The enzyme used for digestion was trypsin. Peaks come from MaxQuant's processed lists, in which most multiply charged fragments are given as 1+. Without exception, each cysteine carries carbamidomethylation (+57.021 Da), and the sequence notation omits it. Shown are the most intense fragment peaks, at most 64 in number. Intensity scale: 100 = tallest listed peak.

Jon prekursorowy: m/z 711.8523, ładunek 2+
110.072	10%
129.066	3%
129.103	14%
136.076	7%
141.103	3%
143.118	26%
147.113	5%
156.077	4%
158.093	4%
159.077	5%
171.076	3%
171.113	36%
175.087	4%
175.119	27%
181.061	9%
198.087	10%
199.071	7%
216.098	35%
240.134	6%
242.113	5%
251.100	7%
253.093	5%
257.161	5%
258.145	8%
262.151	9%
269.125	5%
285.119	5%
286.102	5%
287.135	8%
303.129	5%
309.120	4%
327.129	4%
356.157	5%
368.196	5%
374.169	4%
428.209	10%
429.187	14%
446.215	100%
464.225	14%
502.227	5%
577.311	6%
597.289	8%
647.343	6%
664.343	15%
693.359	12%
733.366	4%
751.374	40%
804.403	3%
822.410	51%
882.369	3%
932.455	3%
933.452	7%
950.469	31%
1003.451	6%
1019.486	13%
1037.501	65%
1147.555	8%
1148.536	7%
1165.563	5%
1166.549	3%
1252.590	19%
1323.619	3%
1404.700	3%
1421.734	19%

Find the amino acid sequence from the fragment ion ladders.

Neutral mass 1421.690 Da (precursor m/z 711.8523, 2+).

With water plus a proton (19.018) as the starting point, the y ladder from the C-terminus reads:
y1 175.119: +156.101 = R
y2 262.151: +87.032 = S
y 464.225: +202.074 = a gap that could be A + M, or D + S
y 577.311: +113.086 = L/I
y 664.343: +87.032 = S
y 751.374: +87.031 = S
y 822.410: +71.036 = A
y 950.469: +128.059 = Q
y 1037.501: +87.032 = S
y 1165.563: +128.062 = Q
y 1252.590: +87.027 = S
y 1323.619: +71.029 = A
End of the y ladder to MH+: 99.08 = V

b ladder as read from the N-terminus, with a proton (1.007) as the base:
b2 171.113: +170.106 = a gap that could be A + V, or G + L/I
b3 258.145: +87.032 = S

Together the steps give VASQSQASSL{202.074}SR, with each open stretch written as its mass. Mass does not tell L from I, so L stands for either.

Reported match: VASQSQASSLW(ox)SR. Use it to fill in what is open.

The gap of 202.074 is W(ox), calculated 202.074.
Total: 1421.690 Da calculated, 1421.690 Da from the precursor.

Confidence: probable
Annotation: y1 = 175.119; y2 = 262.151; y3 = 464.225; y4 = 577.311; y5 = 664.343; y6 = 751.374; y7 = 822.410; y8 = 950.469; y9 = 1037.501; y10 = 1165.563; y11 = 1252.590; y12 = 1323.619; b2 = 171.113; b3 = 258.145; y1-NH3 = 158.093; y3-H2O = 446.215; y6-H2O = 733.366; y7-H2O = 804.403; y8-H2O = 932.455; y9-H2O = 1019.486; y10-H2O = 1147.555; y10-NH3 = 1148.536; b3-H2O = 240.134; b4-H2O = 368.196; a2 = 143.118; int. AS = 159.077; int. SQ-H2O = 198.087; int. SQ = 216.098; int. ASQ-H2O = 269.125; int. SQS-H2O = 285.119; int. ASQ = 287.135; int. SQS = 303.129; int. ASQS = 374.169